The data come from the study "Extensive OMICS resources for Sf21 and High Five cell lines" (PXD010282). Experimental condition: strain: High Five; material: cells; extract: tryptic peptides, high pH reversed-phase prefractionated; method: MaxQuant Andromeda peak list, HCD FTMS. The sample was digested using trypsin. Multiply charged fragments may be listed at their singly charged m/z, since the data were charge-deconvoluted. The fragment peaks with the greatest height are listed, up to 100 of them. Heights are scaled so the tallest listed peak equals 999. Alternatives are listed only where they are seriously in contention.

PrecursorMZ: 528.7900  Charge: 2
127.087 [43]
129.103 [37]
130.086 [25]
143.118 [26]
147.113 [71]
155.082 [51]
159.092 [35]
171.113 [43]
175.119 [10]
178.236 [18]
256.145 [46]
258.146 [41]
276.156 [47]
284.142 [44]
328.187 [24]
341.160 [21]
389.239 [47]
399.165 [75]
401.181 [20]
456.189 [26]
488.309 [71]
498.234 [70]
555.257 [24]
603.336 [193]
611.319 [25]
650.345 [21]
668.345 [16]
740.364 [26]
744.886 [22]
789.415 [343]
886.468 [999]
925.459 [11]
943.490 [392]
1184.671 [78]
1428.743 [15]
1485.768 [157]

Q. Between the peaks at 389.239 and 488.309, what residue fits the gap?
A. Gap: 99.070 | Match: valine (V) | Residue mass: 99.068

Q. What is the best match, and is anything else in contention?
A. LGPWDVIEK
Confidence: near certain, 99%

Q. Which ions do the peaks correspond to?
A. 127.087 GP-CO internal, 129.103 y1-H2O, 130.086 y1-NH3, 143.118 a2, 147.113 y1, 155.082 GP internal, 159.092 Imm-W, 171.113 b2, 256.145 PW-CO internal, 258.146 y2-H2O, 276.156 y2, 284.142 PW internal, 328.187 DVI internal, 341.160 GPW internal, 389.239 y3, 399.165 PWD internal, 401.181 WDV internal, 456.189 GPWD internal, 488.309 y4, 498.234 PWDV internal, 603.336 y5, 611.319 PWDVI internal, 668.345 b6, 740.364 PWDVIE internal, 789.415 y6, 886.468 y7, 943.490 y8

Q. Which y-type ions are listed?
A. y1, y2, y3, y4, y5, y6, y7 and y8.

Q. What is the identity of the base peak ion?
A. m/z 886.468 is identified as y7, representing the last 7 residues (PWDVIEK), charge 1+.

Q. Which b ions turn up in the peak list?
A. b2 and b6.